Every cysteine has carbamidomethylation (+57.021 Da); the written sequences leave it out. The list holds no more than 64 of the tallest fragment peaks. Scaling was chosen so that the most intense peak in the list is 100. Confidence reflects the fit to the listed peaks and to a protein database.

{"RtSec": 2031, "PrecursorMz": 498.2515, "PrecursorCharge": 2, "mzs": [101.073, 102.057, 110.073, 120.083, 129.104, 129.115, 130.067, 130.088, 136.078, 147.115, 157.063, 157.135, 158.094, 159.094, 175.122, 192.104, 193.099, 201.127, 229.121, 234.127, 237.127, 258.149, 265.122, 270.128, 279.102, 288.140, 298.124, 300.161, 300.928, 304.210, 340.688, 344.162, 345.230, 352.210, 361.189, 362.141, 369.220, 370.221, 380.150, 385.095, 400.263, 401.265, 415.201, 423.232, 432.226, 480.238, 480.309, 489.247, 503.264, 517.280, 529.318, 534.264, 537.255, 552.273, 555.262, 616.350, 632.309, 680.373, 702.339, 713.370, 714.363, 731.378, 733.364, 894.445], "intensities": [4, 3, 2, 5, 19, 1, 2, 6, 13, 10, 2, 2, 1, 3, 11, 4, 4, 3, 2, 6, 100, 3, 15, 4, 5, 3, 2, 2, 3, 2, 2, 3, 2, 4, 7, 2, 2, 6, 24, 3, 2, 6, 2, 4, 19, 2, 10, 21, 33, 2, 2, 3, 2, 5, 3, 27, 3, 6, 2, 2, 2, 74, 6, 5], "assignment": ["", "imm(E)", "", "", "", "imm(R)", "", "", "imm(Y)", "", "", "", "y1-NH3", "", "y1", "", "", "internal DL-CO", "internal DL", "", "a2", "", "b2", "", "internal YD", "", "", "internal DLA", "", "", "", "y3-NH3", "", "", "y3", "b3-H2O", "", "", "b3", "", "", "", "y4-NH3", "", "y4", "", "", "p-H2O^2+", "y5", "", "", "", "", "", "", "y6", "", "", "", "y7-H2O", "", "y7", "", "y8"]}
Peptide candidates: {"TYDLAAGER": "high"}
Mods: none
Molecular formula: C42H66N12O16
Calculated mass: 994.4720 Da
Intensity explained: 70%
Protein match: TIGR00266 family protein (RAK27_00865, A0AAW9K1D8)
Protein positions: 149-157
Species: Carnobacterium maltaromaticum
Order taken from the database: G7-E8

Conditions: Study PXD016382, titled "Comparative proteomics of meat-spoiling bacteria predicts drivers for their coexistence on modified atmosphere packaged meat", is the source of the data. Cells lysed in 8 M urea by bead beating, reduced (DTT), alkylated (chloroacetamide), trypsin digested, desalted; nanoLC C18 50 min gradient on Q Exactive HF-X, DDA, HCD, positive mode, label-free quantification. Recorded for this sample: material: bacterial cells; medium: meat simulation medium; time: exponential growth phase. The digest was prepared with trypsin. These are HCD spectra acquired on Q Exactive HF-X.